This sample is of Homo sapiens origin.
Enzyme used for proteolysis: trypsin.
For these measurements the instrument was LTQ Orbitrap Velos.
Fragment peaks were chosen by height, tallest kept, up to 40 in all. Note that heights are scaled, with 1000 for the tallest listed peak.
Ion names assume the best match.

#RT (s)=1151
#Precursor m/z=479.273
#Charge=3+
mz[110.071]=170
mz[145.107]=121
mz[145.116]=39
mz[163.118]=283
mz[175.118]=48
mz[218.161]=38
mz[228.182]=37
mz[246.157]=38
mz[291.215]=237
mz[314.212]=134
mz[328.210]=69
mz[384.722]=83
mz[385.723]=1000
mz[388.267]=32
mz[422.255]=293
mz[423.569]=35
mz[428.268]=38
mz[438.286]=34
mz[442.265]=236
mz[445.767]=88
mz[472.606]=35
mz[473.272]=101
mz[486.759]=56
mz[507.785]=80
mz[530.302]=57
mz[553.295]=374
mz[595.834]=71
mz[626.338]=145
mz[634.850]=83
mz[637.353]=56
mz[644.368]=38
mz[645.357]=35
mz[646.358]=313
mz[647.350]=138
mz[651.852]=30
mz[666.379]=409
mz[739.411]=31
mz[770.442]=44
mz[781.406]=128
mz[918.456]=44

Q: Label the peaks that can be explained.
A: [(291.215, "y1 +K[iTRAQ4plex]"), (422.255, "y2 +M"), (553.295, "y3 +M"), (666.379, "y4 +L"), (781.406, "y5 +D"), (918.456, "y6 +H"), (595.834, "y7 2+ +K[iTRAQ4plex]"), (246.157, "b1 +[iTRAQ4plex]-T"), (328.210, "b3 2+ +K[iTRAQ4plex]H"), (770.442, "b4 +D"), (385.723, "b4 2+"), (442.265, "b5 2+ +L"), (507.785, "b6 2+ +M"), (218.161, "a1"), (473.272, "p-H2O 3+"), (110.071, "imm(H)")]

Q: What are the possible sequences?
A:
#1 [iTRAQ4plex]-TK[iTRAQ4plex]HDLMMK[iTRAQ4plex] 99%